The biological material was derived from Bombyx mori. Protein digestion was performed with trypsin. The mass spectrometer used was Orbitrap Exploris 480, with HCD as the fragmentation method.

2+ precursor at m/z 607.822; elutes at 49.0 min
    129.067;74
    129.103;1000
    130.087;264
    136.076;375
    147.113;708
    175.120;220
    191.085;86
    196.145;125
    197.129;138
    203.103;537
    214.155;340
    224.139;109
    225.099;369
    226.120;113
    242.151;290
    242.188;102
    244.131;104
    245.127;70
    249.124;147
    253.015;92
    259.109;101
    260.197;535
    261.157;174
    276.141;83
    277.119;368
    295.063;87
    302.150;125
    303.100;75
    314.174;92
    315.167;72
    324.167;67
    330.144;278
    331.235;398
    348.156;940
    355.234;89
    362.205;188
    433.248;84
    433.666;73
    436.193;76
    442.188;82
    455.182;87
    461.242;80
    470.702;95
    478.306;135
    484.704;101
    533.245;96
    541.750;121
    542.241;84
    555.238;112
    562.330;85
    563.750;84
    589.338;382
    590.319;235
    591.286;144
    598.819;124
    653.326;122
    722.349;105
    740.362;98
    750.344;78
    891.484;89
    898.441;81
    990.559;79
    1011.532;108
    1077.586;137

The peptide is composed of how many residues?
Peptide length = 11 residues.

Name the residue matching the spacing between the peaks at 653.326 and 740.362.
A gap of 87.036 fits serine (S), residue mass 87.032.

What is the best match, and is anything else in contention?
HSVTLDSITNK
P(correct): 99%

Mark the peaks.
y1-H2O 129.103 | y1-NH3 130.087 | y1 147.113 | b2 225.099 | y2-NH3 244.131 | y2 261.157 | b3 324.167 | y3 362.205 | y5 562.330 | p-H2O++ 598.819 | b6 653.326 | b7-H2O 722.349 | b7 740.362 | y8 891.484 | y9 990.559 | y10 1077.586

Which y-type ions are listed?
y1, y2, y3, y5, y8, y9 and y10.

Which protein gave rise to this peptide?
Uncharacterized protein (A0A8R1WNL8), residues 108 to 118 (other genes whose proteins hold it: 1).